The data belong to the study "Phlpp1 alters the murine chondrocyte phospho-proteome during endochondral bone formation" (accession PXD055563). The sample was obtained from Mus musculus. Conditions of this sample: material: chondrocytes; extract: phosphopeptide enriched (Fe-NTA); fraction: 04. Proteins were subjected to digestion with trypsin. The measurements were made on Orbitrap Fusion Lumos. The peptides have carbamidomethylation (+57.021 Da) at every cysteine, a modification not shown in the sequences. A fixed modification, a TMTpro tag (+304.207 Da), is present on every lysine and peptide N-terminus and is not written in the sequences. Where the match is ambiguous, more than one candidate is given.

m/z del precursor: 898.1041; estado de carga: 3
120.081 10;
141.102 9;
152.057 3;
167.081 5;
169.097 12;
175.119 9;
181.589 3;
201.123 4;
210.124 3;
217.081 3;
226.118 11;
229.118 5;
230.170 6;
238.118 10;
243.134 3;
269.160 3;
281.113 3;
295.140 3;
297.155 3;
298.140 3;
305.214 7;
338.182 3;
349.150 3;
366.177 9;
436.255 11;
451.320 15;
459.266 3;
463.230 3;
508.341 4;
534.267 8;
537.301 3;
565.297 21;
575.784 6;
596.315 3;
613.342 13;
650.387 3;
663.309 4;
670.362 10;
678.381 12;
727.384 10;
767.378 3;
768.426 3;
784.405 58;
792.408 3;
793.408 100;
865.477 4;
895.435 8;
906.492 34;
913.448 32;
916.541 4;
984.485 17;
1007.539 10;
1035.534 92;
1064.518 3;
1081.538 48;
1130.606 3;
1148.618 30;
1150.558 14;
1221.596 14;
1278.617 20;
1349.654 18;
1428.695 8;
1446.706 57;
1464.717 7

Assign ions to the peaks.
141.102 int(PA-CO), 169.097 int(PA), 175.119 y1, 201.123 int(LD-CO), 226.118 int(PAG), 229.118 int(LD), 243.134 int(EL), 297.155 int(PAGA), 298.140 int(PAE), 305.214 tag ion, 436.255 b1, 459.266 y5, 537.301 a2, 565.297 b2, 575.784 y14-H3PO4 2+, 596.315 y7-NH3, 613.342 y7, 650.387 a3, 670.362 y8, 678.381 b3, 727.384 y9, 767.378 y10-NH3, 784.405 y10, 793.408 b4, 895.435 y11-H2O, 906.492 b5, 913.448 y11, 984.485 y12, 1007.539 a6, 1035.534 b6, 1081.538 y13, 1130.606 b7-H2O, 1148.618 b7, 1150.558 y14-H3PO4, 1221.596 y15-H3PO4, 1278.617 y16-H3PO4, 1349.654 y17-H3PO4, 1446.706 y18-H3PO4

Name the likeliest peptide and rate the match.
{"MELDLELPAGAS[Phospho]PAEGGGPGGGGLR": 0.99}

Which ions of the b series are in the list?
b1, b2, b3, b4, b5, b6 and b7.

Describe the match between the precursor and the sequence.
Against the calculated m/z of 898.1039, the error is +0.2 ppm.